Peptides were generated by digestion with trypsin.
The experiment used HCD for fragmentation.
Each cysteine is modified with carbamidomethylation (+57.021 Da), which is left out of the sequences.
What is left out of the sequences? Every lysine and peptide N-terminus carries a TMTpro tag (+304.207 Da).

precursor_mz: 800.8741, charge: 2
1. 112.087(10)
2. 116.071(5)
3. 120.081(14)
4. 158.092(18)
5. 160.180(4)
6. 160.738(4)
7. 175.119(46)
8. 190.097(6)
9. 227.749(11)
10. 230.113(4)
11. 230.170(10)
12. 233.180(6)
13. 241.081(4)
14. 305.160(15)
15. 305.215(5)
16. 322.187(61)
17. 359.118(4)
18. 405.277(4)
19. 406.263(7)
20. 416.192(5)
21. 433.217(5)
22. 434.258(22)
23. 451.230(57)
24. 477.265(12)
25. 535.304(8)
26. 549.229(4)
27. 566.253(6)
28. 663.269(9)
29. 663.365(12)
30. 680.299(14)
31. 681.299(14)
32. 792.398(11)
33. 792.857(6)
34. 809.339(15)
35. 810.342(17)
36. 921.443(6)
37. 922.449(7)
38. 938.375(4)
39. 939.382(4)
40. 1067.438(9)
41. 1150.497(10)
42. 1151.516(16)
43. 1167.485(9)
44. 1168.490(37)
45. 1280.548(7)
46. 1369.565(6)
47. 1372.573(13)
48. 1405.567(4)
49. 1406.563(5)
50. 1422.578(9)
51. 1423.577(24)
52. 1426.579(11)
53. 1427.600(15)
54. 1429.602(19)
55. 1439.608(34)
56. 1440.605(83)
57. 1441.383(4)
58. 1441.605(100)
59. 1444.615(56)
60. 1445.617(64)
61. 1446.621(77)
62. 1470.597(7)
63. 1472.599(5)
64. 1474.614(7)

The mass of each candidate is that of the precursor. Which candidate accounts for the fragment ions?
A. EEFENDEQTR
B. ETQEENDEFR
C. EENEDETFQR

Option B: ETQEENDEFR. b and y ion matches: 3 for A, 14 for B and 4 for C.

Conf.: 99%
Ions assigned:
- y1, 175.119
- y2, 322.187
- y3, 451.230
- y4, 566.253
- y5, 680.299
- y6, 809.339
- y7, 938.375
- y9, 1167.485
- b1, 434.258
- b2, 535.304
- b3, 663.365
- b4, 792.398
- b5, 921.443
- b7, 1150.497
- y1-NH3, 158.092
- y2-NH3, 305.160
- y3-H2O, 433.217
- y4-NH3, 549.229
- y5-NH3, 663.269
- a1, 406.263
- int(END), 359.118
- imm R-NH3, 112.087
- imm F, 120.081
- whole tag, 305.215
- b5+i, 922.449
- y7+i, 939.382